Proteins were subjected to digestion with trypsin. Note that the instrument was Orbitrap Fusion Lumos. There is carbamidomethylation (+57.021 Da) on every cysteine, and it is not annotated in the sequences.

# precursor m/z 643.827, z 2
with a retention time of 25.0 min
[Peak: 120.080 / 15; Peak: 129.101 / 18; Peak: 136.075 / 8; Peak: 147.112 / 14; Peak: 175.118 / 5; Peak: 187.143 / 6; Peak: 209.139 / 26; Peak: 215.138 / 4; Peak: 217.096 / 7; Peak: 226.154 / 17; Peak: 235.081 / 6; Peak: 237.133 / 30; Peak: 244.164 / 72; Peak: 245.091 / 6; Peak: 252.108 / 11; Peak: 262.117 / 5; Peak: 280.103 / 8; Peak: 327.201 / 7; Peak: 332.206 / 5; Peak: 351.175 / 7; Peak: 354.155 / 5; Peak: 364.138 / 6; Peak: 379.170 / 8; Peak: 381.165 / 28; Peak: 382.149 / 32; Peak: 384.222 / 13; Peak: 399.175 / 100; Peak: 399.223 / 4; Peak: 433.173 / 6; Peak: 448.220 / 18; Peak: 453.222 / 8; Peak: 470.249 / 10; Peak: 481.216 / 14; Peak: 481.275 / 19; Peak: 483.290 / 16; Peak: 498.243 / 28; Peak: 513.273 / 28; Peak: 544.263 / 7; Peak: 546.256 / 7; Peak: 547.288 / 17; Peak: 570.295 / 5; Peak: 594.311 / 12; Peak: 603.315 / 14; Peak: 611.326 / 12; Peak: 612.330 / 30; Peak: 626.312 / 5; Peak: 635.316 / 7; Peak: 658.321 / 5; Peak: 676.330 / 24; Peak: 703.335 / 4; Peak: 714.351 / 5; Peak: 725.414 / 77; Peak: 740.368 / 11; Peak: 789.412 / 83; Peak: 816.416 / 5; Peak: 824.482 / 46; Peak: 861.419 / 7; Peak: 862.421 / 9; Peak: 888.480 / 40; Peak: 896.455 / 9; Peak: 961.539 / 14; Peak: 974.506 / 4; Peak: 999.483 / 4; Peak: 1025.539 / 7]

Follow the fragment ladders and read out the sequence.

The 2+ precursor ion, m/z 643.827, has neutral mass 1285.639 Da.

y fragments, read from the C-terminus, starting with one water and one proton (19.018):
y1 147.112: +128.094 = K
y2 244.164: +97.052 = P
y4 448.220: +204.056 = tentatively G + M(+15.99), order unknown
y5 547.288: +99.068 = V
y6 676.330: +129.042 = E
y7 789.412: +113.082 = L/I
y8 888.480: +99.068 = V
y9 1025.539: +137.059 = H
Remaining mass between the last y ion and MH+: 261.11 = tentatively F + N, order unknown

b series | from N-terminus | start H+ (1.007):
b2 262.117: +261.110 = tentatively F + N, order unknown
b3 399.175: +137.058 = H
b4 498.243: +99.068 = V
b5 611.326: +113.083 = L/I
b6 740.368: +129.042 = E
b 896.455: +156.087 = tentatively R, or G + V, order unknown
Last b -> MH+ - H2O (whole peptide): 372.18 = unidentified residues

Between the cleavages of b 896.455 and y 448.220, by the precursor mass: 57.02 = G
Between the cleavages of b 896.455 and y 244.164, by the precursor mass: 147.03 = M(+15.99)

So far the sequence reads (261.110 Da)HVLEVGM(+15.99)PK, with masses in place of the unread parts. L is written for L/I.

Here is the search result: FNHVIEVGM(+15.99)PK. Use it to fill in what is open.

261.110 = FN (calculated 261.111)
Calculated mass 1285.649 Da; observed 1285.639 Da.

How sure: 99%
Labelled peaks:
* 120.080 = imm(F)
* 129.101 = y1-H2O+
* 147.112 = y1+
* 209.139 = int. HV-CO
* 226.154 = y2-H2O+
* 237.133 = int. HV
* 244.164 = y2+
* 245.091 = b2-NH3+
* 252.108 = int. NH
* 262.117 = b2+
* 327.201 = y3-CH4SO+
* 351.175 = int. NHV
* 381.165 = b3-H2O+
* 382.149 = b3-NH3+
* 384.222 = y4-CH4SO+
* 399.175 = b3+
* 399.223 = int. IEVG
* 433.173 = int. EVGM(+15.99)
* 448.220 = y4+
* 470.249 = a4+
* 481.216 = b4-NH3+
* 481.275 = y9-CH4SO++
* 483.290 = y5-CH4SO+
* 498.243 = b4+
* 513.273 = y9++
* 547.288 = y5+
* 570.295 = y10++
* 611.326 = b5+
* 612.330 = y6-CH4SO+
* 635.316 = precursor-NH3++
* 658.321 = y6-H2O+
* 676.330 = y6+
* 725.414 = y7-CH4SO+
* 740.368 = b6+
* 789.412 = y7+
* 824.482 = y8-CH4SO+
* 888.480 = y8+
* 896.455 = b8+
* 961.539 = y9-CH4SO+
* 1025.539 = y9+